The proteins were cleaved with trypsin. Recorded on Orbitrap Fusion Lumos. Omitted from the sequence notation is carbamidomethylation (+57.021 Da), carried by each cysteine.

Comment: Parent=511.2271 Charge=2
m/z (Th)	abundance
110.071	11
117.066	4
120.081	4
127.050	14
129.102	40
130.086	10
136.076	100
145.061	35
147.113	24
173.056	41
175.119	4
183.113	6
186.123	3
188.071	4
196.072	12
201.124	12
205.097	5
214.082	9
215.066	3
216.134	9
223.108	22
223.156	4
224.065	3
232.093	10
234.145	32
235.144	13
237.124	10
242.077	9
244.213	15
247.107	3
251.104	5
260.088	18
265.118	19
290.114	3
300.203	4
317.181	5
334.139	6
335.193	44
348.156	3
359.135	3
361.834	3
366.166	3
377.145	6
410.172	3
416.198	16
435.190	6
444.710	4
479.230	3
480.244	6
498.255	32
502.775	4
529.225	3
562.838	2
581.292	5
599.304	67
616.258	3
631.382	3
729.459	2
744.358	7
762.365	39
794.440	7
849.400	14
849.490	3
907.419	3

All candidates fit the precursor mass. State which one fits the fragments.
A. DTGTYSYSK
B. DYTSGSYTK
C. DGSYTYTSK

Answer: C (DGSYTYTSK). The b and y ion matches total 2 for A, 2 for B and 9 for C.

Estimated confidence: very strong
Ions assigned:
129.102 y1-H2O
130.086 y1-NH3
136.076 imm(Y)
145.061 a2
147.113 y1
173.056 b2
216.134 y2-H2O
223.108 internal SY-CO
232.093 a3
234.145 y2
237.124 internal YT-CO
242.077 b3-H2O
247.107 internal YT-H2O
251.104 internal SY
260.088 b3
265.118 internal YT
317.181 y3-H2O
335.193 y3
348.156 internal TYT-H2O
366.166 internal TYT
416.198 y7-H2O 2+
444.710 y8-H2O 2+
480.244 y4-H2O
498.255 y4
581.292 y5-H2O
599.304 y5
744.358 y6-H2O
762.365 y6
849.400 y7